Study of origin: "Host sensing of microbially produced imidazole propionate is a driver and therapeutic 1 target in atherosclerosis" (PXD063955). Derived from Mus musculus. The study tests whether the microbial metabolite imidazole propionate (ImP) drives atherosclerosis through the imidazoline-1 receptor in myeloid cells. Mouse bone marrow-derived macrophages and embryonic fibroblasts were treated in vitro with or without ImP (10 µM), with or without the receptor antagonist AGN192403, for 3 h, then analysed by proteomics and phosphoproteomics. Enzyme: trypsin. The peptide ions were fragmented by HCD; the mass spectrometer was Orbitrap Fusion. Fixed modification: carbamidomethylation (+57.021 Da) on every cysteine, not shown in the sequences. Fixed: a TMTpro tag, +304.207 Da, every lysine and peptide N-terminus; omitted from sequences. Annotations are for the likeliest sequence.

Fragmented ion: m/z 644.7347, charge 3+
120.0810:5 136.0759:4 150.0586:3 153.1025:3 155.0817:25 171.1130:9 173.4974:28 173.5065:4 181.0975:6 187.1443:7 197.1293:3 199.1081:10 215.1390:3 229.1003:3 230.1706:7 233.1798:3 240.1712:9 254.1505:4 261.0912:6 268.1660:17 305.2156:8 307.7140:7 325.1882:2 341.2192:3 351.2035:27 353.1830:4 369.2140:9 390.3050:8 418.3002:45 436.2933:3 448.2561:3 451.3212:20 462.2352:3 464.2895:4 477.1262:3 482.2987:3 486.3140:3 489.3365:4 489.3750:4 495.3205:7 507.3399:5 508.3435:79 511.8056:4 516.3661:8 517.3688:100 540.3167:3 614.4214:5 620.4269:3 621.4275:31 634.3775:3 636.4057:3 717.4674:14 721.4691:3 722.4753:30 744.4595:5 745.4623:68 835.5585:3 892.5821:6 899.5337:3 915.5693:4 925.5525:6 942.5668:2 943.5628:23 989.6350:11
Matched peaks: y1 +K 451.3212, y2 +G 508.3435, y3 +L 621.4275, y4 +T 722.4753, y5 +L 835.5585, y6 +G 892.5821, y7 +P 989.6350, y7^2 495.3205, b1 +L 418.3002, b2 +V 517.3688, b3 +P 614.4214, b4 +M 745.4623, b6 +PT 943.5628, y7-H2O^2 486.3140, b6-H2O 925.5525, a1 390.3050, a2 489.3750, a4 717.4674, a6 915.5693, int PG 155.0817, int GL 171.1130, int PT-H2O 181.0975, int LT-CO 187.1443, int VP 197.1293, int PT 199.1081, int LT 215.1390, int PM 229.1003, int PGL 268.1660, int PTPG 353.1830, int TPGL 369.2140, int PGLTL 482.2987, cleaved tag 305.2156
Possible peptides:
* LVPMPTPGLTLGK, high, 99%
Molecular formula: C77[13C]14H156N16[15N]4O22S | Bonds covered: 11 of 12 | Source protein: Short-chain specific acyl-CoA dehydrogenase, mitochondrial (Acads, Q07417) | Protein's organism: Mus musculus | Cleavage: one end was not made by the enzyme | Order not shown by the fragments: P5-T6